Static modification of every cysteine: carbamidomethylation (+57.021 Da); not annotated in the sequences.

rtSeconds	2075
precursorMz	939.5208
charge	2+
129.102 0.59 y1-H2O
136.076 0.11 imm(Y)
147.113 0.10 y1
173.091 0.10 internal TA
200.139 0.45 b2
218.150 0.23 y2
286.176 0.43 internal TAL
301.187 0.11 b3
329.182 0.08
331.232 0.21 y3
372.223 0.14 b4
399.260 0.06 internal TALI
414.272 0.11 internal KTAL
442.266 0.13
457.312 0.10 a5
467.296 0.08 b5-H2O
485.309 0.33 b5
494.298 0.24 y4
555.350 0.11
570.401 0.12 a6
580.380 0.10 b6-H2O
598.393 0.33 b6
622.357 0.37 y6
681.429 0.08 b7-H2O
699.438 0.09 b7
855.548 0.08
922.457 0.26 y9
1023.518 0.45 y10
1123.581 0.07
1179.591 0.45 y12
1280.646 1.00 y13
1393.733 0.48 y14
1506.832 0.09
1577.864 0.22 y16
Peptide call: AKTALITGVTGQDGAYLAK, probability 99%
PTMs: none | Elemental formula: C83H140N22O27 | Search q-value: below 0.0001 | Source protein: GDP-mannose 4,6-dehydratase (gmd, H7C7I0) | Species: Caulobacter vibrioides | Neutral mass: 1877.027 Da

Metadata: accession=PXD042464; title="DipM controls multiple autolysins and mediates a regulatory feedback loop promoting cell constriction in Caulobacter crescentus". The sample derives from Caulobacter vibrioides. The sample: strain: NA1000 derivative; material: cells; extract: anti-FLAG co-immunoprecipitation after formaldehyde crosslinking. Cleavage enzyme: trypsin. For these measurements the instrument was Q Exactive Plus and fragmentation was done by HCD.